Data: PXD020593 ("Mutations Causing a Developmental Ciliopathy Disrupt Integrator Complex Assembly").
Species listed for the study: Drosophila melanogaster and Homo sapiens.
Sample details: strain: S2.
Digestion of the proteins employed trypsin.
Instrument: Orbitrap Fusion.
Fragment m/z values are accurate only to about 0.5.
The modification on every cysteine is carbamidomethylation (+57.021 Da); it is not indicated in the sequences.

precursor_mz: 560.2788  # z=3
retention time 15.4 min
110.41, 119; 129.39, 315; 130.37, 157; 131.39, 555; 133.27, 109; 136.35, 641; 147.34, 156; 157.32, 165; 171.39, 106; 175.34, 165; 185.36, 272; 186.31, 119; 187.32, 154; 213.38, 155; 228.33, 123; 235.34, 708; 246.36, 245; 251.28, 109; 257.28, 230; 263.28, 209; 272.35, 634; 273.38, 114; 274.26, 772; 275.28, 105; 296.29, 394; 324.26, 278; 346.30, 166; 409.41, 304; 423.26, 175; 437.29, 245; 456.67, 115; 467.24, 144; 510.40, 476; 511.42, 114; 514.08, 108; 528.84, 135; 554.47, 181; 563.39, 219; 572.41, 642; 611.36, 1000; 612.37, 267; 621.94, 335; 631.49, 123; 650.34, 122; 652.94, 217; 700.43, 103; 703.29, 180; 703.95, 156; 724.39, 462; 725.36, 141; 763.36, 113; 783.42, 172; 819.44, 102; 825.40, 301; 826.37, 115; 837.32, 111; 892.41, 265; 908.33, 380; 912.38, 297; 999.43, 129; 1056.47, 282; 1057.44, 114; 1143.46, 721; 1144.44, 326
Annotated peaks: y1 = 175.34, y2 = 272.35, y3 = 409.41, y4 = 510.40, y5 = 611.36, y6 = 724.39, y7 = 825.40, y8 = 912.38, y8²⁺ = 456.67, y9 = 999.43, y10 = 1056.47, y10²⁺ = 528.84, y11 = 1143.46, y11²⁺ = 572.41, y12²⁺ = 621.94, y13²⁺ = 703.29, y14²⁺ = 783.42, b2 = 274.26, b3 = 437.29, precursor-H2O³⁺ = 554.47, Imm-Y = 136.35, y4 iso1 = 511.42, y5 iso1 = 612.37, y6 iso1 = 725.36, y7 iso1 = 826.37, y10 iso1 = 1057.44, y11 iso1 = 1144.44
Likeliest peptide: ICYVSGSSTLTTHPR
Probability: 99%
Chemical formula: C71H115N21O24S
Calculated mass: 1677.8145 Da
Precursor mass error: +0.1 ppm
Matched intensity: 56%
Protein's organism: Drosophila melanogaster
Precursor neutral mass: 1677.815 Da
Stretches of unproven order: none